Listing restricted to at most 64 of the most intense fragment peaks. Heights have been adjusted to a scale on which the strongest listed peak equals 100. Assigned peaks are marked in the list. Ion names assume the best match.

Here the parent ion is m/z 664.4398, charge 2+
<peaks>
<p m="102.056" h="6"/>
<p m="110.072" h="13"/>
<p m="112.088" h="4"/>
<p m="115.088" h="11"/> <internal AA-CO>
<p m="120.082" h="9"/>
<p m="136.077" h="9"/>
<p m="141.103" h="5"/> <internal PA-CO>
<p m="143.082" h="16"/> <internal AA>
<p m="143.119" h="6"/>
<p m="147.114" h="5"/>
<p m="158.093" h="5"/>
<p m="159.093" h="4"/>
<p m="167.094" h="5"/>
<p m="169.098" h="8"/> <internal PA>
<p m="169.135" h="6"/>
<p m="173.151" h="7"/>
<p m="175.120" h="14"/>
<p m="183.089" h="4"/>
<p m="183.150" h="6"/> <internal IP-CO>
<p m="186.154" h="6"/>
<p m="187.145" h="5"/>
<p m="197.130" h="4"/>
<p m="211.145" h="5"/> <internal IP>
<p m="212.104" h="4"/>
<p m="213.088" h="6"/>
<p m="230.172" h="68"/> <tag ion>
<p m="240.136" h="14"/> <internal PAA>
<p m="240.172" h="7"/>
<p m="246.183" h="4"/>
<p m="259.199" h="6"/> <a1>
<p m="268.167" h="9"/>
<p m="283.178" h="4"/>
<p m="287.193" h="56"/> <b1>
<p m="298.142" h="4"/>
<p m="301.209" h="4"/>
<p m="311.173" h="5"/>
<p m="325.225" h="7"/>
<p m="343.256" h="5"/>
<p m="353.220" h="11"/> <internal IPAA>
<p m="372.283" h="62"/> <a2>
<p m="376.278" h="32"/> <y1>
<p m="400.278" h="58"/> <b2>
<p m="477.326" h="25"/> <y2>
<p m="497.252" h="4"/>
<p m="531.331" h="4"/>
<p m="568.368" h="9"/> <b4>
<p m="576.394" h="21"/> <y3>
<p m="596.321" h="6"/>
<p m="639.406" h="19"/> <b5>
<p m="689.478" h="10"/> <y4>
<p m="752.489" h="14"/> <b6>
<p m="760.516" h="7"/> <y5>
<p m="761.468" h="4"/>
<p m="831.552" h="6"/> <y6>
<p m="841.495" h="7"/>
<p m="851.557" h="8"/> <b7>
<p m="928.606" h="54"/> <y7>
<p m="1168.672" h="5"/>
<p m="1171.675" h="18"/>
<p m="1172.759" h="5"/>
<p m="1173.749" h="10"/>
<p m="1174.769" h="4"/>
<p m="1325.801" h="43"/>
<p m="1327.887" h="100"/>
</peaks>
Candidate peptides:
- (tmt)-GIPAAIVTK(tmt) (very strong, 99%)
Formula: C56[13C]8H112N12[15N]2O15
Precursor error: +0.7 ppm
Intensity explained: 58%
Backbone bonds with an ion: 8 of 8
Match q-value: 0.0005
Protein: Arginine/lysine/ornithine decarboxylase (ldcC, Q0K7L5)
Protein positions: 553-561
Neutral mass: 1326.865 Da
Order taken from the database: none

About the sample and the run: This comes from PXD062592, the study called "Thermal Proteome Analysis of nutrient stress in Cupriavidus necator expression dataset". The sample is from Cupriavidus necator H16. The sample: strain: H16; material: cells. Enzyme: trypsin. The data come from Q Exactive. Peaks come from MaxQuant's processed lists, in which most multiply charged fragments are given as 1+.